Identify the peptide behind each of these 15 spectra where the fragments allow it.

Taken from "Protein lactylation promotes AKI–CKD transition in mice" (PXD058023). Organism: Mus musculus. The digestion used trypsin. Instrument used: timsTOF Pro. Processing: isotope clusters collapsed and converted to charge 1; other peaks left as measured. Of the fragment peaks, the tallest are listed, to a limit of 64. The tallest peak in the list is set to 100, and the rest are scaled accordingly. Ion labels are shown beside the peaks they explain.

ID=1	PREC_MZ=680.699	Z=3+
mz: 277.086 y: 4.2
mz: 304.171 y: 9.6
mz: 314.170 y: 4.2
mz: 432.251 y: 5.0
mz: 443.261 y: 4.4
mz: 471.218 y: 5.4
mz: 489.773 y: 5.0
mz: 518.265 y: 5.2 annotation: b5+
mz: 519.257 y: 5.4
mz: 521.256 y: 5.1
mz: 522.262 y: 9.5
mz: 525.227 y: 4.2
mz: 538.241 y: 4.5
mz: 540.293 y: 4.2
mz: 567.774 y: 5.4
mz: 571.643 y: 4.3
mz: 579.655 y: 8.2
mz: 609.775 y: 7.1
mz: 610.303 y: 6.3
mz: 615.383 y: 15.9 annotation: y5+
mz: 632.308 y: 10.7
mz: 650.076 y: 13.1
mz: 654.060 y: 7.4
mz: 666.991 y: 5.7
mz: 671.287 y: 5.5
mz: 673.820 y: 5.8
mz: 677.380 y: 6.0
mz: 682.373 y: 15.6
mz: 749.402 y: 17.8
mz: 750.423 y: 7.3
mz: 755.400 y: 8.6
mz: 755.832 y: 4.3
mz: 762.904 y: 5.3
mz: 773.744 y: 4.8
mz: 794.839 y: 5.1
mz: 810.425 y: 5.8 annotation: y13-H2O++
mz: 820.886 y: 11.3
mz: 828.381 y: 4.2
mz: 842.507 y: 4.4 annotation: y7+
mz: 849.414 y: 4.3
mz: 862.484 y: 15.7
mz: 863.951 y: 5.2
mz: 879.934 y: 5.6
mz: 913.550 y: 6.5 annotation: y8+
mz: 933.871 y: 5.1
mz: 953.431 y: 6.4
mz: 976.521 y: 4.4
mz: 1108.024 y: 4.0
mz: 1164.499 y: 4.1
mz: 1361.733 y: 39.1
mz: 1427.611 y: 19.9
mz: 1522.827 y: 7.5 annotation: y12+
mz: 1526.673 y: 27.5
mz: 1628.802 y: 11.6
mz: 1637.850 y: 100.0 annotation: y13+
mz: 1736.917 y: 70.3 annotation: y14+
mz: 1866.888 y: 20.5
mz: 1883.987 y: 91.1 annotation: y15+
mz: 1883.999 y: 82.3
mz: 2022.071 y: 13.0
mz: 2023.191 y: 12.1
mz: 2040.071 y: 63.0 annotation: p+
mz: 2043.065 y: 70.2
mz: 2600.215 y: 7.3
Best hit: GVFVDK[+86.0368]EEHAQVVELVR (confidence 0.40)
Precursor neutral mass: 2039.075 Da

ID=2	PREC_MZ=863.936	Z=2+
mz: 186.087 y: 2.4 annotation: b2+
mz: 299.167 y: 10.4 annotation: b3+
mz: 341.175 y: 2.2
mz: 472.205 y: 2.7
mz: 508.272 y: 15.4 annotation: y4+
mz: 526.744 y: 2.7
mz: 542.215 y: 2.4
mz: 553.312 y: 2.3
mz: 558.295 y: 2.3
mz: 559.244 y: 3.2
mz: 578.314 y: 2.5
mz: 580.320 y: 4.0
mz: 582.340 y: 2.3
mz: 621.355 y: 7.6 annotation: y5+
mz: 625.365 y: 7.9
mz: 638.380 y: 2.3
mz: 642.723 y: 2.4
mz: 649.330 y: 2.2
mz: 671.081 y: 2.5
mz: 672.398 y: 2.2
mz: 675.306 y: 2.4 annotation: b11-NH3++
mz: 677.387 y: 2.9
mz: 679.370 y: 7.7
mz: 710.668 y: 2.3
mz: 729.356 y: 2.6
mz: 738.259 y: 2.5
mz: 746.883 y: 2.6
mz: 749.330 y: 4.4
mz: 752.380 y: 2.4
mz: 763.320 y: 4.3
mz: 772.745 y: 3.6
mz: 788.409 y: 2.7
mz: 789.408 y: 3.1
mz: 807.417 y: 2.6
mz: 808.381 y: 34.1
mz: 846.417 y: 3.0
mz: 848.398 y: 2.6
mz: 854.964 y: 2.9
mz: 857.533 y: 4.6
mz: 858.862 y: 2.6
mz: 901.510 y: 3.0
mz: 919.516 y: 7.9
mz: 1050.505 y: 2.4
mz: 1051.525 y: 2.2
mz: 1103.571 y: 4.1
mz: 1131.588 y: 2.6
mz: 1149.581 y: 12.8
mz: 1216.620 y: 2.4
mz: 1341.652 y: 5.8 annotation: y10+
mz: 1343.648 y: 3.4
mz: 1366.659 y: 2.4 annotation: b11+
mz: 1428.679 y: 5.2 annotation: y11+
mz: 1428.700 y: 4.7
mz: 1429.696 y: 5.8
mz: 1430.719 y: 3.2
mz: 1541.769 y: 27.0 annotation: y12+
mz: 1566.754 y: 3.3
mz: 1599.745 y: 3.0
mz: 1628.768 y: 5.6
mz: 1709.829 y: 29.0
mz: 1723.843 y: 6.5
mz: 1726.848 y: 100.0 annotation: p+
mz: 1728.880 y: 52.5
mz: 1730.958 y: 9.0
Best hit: GQLSDDEK[+86.0368]FLFVDK (confidence 0.40)
Precursor neutral mass: 1725.857 Da

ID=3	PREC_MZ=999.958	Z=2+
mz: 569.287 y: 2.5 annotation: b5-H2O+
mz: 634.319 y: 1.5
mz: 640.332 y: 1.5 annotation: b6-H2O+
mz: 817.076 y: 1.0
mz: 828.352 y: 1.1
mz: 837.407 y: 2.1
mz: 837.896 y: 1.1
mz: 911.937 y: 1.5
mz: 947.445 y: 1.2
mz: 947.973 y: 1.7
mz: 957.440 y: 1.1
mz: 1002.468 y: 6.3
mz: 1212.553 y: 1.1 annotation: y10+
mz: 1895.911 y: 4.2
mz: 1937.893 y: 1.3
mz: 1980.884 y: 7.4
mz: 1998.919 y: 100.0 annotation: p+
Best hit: EK[+86.0368]GSVAEAEDC[+57.0215]YNTALR (confidence 0.35)
Precursor neutral mass: 1997.901 Da

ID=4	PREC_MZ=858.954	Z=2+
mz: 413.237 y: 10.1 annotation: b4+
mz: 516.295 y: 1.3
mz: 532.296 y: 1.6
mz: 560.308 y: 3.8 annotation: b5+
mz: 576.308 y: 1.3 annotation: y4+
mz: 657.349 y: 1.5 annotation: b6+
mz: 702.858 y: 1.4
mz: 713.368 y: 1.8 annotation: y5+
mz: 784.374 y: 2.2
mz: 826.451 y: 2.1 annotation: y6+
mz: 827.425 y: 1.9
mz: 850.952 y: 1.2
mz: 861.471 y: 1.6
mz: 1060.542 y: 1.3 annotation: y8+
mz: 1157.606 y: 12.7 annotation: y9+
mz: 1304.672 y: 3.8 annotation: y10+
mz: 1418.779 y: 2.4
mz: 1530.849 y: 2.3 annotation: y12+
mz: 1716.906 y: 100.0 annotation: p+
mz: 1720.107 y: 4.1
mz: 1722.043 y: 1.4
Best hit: DAILFPSFIHSQK[+58.0055]R (confidence 0.45); else DALLFPSFIHSQK[+58.0055]R (confidence 0.25)
The sequence fits with Ile and with Leu.
Precursor neutral mass: 1715.893 Da

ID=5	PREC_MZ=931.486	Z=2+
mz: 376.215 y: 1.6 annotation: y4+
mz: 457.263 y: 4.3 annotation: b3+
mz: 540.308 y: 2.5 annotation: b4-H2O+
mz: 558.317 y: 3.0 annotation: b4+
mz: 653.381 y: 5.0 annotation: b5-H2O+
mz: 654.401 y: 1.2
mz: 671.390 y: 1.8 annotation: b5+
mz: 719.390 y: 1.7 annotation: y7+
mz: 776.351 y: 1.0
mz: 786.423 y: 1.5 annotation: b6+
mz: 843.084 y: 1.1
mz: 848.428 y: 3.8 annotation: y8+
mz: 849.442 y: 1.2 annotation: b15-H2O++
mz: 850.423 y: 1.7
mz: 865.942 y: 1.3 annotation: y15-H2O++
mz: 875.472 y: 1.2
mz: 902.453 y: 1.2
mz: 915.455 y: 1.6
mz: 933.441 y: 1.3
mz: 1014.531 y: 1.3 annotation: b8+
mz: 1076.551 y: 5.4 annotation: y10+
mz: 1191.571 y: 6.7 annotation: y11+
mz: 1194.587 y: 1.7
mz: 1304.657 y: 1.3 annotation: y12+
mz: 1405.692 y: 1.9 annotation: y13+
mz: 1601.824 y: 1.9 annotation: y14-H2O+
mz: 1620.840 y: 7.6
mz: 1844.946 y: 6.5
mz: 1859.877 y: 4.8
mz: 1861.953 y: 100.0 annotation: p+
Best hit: LEK[+86.0368]TIDDLEETLASAK (confidence 0.40)
Precursor neutral mass: 1860.957 Da

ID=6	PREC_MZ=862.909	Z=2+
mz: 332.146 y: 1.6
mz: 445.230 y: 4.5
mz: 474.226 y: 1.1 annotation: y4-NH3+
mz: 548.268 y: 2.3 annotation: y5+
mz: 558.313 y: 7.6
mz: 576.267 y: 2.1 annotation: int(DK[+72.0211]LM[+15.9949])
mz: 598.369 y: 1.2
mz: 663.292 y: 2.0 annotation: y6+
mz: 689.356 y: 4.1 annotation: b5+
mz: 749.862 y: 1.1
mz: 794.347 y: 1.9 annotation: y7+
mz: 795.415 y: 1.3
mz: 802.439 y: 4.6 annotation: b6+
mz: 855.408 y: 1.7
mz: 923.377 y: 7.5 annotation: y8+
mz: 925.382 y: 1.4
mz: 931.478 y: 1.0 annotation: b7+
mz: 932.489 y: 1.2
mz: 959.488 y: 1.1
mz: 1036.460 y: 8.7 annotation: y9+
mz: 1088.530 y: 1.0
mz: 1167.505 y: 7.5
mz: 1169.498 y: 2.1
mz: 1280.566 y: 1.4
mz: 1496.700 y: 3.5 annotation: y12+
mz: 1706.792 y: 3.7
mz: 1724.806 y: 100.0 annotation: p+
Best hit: IDK[+72.0211]LM[+15.9949]IEMDGTENK (confidence 0.40)
Precursor neutral mass: 1723.803 Da

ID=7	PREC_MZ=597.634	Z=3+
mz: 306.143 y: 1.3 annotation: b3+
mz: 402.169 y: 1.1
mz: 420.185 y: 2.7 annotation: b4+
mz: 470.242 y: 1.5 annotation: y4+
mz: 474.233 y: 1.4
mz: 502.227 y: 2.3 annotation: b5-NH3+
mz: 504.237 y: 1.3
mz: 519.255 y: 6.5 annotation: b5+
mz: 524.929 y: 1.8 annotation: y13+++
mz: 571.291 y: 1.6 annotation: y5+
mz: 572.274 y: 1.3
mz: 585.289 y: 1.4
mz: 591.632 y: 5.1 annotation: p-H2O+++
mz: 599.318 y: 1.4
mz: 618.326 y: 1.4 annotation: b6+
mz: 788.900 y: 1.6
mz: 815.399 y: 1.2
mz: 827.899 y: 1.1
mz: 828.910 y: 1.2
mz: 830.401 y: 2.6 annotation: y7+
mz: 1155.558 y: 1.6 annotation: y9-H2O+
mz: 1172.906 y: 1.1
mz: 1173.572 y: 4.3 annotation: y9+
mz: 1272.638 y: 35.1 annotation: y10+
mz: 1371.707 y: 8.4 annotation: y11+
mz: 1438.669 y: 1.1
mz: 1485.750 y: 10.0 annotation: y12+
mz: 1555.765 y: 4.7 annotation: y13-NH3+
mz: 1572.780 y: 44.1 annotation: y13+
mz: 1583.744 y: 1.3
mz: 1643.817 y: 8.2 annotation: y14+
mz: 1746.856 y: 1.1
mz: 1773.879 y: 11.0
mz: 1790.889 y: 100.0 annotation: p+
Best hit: FASNVVEK[+86.0368]C[+57.0215]VTHASR (confidence 0.85)
Precursor neutral mass: 1789.880 Da

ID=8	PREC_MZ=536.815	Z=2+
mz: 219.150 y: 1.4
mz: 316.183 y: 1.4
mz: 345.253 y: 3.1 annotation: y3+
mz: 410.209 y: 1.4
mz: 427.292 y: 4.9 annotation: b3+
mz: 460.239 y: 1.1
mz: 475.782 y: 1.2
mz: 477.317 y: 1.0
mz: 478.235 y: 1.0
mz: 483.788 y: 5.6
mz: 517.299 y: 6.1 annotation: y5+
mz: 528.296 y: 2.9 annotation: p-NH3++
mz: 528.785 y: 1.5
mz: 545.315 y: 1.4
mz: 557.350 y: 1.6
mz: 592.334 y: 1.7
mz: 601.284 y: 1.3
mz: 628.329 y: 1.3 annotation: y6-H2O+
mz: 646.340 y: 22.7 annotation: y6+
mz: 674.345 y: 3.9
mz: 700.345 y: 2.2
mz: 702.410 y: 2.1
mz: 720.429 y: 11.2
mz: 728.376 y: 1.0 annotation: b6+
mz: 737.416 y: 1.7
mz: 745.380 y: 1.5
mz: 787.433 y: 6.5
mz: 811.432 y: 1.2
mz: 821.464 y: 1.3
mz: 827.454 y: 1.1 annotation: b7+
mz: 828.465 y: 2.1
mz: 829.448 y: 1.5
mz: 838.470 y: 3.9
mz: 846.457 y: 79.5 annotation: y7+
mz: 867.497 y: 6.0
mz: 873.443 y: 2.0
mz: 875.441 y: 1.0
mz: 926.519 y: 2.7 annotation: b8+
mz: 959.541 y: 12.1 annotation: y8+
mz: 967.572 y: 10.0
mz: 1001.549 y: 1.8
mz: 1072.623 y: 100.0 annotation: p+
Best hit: LIK[+72.0211]EGDVVK (confidence 0.75)
Precursor neutral mass: 1071.615 Da

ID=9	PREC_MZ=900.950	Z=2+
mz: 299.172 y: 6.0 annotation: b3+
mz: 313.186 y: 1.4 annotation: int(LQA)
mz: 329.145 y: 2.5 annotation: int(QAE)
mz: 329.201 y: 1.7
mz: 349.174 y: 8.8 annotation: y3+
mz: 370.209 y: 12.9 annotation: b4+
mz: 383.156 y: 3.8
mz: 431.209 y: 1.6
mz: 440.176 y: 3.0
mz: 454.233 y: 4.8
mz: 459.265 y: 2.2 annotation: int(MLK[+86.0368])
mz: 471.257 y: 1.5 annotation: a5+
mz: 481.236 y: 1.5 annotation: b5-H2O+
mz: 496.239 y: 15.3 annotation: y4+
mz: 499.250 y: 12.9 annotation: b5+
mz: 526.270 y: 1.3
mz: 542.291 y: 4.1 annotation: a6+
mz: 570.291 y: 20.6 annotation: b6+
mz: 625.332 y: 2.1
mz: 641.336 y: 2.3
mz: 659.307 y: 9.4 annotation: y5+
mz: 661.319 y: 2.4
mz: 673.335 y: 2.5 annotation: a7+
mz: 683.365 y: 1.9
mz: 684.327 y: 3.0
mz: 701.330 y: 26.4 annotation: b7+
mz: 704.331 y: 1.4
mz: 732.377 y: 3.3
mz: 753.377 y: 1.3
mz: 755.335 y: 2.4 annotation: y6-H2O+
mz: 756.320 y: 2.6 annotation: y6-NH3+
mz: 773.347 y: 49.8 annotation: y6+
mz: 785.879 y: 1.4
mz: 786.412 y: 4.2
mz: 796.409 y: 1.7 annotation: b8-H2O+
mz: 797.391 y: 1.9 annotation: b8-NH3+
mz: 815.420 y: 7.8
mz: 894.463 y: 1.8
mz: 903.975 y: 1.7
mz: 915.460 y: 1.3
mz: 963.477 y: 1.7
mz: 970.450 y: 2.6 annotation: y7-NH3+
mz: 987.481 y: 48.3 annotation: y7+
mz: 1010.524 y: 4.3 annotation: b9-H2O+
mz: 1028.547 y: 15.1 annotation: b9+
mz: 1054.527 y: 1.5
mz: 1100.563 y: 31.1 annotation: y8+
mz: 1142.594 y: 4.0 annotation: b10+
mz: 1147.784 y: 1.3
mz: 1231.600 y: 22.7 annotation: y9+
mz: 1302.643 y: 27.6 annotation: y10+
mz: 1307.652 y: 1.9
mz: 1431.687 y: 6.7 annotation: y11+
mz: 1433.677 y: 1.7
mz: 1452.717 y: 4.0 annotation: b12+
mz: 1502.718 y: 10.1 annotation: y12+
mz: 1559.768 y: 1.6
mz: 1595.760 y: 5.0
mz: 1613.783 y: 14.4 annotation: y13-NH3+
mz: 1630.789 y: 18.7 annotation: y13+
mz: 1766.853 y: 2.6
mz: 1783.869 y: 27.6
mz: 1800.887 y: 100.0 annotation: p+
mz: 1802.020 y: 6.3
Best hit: GLQAEAMLK[+86.0368]NYFDSK (confidence 0.90)
Protein match: Guanylate-binding protein 2 (Gbp2, Q9Z0E6)
Precursor neutral mass: 1799.885 Da

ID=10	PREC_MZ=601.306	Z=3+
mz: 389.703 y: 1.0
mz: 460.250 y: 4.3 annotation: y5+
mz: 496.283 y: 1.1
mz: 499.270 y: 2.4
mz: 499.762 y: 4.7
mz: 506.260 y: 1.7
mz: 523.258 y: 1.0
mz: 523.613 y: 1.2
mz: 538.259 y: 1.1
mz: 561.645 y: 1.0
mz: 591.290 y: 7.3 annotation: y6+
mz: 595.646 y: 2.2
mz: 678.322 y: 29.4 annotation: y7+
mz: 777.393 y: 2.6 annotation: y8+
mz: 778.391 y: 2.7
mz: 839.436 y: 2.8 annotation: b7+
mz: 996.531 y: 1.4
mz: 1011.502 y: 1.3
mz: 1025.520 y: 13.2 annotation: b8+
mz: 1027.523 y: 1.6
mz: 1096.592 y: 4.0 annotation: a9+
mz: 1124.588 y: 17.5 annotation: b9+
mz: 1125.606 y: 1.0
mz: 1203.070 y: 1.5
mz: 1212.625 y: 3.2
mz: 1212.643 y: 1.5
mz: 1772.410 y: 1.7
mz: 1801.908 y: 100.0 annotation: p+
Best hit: LK[+86.0368]HYGPGWVSMANAGK (confidence 0.40)
Precursor neutral mass: 1800.896 Da

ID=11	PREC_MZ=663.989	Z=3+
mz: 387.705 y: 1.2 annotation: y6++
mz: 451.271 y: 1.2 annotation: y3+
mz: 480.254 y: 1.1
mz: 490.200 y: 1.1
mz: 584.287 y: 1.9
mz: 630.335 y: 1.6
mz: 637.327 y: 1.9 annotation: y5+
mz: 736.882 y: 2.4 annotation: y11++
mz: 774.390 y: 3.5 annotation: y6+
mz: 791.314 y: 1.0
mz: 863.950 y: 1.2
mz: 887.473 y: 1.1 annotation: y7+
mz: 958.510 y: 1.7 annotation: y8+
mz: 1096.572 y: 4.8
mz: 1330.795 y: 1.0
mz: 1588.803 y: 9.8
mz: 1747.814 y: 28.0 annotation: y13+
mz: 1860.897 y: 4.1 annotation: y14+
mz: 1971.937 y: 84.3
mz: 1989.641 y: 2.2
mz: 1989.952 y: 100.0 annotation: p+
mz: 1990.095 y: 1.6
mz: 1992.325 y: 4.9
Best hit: EIC[+57.0215]DK[+86.0368]YHAIHADIYR (confidence 0.85)
Protein match: Methionine--tRNA ligase, cytoplasmic (Mars1, Q68FL6)
Precursor neutral mass: 1988.945 Da

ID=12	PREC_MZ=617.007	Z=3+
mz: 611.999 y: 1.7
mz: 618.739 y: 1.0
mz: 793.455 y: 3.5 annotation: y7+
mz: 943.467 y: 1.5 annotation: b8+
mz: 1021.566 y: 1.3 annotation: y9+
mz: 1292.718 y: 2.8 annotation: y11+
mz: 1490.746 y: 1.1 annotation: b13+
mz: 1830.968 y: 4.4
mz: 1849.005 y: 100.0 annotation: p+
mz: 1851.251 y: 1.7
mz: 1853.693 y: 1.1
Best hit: KAEVEGK[+86.0368]DLPEHAVLK (confidence 0.30); else K[+86.0368]AEVEGKDLPEHAVLK (confidence 0.10)
The site of the modification is ambiguous.
Precursor neutral mass: 1847.999 Da

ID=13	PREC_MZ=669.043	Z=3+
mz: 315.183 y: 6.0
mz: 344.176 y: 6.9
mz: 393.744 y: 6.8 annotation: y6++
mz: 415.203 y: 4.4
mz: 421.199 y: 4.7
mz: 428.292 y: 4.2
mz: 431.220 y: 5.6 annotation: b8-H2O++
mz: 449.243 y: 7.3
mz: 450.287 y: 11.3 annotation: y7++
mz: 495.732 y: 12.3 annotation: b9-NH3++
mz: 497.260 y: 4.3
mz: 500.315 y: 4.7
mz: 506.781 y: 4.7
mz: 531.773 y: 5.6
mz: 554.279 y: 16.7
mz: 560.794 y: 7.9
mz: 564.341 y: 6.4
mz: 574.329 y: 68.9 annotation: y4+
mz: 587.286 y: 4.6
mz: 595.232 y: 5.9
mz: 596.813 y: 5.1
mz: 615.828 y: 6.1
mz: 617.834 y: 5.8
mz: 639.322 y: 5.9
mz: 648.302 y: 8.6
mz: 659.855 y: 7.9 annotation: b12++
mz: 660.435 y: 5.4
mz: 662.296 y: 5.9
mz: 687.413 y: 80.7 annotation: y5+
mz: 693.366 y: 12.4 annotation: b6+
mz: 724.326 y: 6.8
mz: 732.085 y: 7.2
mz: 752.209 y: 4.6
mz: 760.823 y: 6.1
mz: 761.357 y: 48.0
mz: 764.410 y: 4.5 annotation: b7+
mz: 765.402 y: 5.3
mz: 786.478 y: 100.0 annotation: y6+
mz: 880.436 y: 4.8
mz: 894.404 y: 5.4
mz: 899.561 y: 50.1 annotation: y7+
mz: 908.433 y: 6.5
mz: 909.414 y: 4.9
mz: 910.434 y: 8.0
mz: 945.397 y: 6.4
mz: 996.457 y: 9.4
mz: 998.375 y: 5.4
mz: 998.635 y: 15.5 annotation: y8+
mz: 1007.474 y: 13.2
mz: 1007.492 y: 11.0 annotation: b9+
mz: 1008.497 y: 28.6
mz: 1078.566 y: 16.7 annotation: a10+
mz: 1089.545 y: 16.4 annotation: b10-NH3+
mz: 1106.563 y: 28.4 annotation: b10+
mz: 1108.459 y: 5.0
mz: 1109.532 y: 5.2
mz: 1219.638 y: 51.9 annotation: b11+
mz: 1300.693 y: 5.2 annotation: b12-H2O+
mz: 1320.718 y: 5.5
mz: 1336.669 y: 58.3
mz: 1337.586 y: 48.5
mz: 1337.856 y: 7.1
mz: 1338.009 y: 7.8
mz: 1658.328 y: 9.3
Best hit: LHTVQNADQVLVLK[+86.0368]QGR (confidence 0.40)
Precursor neutral mass: 2004.107 Da

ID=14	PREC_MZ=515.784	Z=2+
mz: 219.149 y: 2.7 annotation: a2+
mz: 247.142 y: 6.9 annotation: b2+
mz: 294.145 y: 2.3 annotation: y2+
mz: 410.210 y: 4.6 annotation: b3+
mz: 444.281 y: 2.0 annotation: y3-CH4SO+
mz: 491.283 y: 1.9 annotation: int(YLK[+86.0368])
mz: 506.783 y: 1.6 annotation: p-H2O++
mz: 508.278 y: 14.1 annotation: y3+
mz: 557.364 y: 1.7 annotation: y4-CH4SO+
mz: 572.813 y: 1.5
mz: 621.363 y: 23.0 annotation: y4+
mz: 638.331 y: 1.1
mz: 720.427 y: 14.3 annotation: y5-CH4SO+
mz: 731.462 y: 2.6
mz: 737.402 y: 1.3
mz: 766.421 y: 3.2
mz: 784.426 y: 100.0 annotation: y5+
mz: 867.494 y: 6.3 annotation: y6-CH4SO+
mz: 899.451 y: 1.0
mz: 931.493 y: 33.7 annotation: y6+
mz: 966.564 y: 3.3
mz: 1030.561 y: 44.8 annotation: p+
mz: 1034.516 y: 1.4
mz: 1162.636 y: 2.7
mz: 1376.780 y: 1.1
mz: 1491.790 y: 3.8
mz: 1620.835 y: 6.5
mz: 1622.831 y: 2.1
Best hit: VFYLK[+86.0368]M[+15.9949]K (confidence 0.90)
Precursor neutral mass: 1029.553 Da

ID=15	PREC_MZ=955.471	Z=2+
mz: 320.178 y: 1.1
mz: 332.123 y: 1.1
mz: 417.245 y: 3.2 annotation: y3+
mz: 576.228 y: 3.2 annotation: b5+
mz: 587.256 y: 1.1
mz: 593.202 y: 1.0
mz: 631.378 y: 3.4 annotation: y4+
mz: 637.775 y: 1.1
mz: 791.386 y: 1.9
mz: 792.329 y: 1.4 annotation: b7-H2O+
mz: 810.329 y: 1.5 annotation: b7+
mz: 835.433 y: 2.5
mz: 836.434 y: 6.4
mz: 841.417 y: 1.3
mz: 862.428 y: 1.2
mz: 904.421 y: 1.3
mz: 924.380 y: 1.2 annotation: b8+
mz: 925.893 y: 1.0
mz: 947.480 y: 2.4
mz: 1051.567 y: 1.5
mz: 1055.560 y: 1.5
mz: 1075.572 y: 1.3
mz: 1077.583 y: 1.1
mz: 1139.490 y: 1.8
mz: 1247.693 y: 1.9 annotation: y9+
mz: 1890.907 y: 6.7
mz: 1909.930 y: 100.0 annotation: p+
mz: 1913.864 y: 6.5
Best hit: LSEMDSFNNQLK[+86.0368]ELR (confidence 0.40)
Precursor neutral mass: 1908.927 Da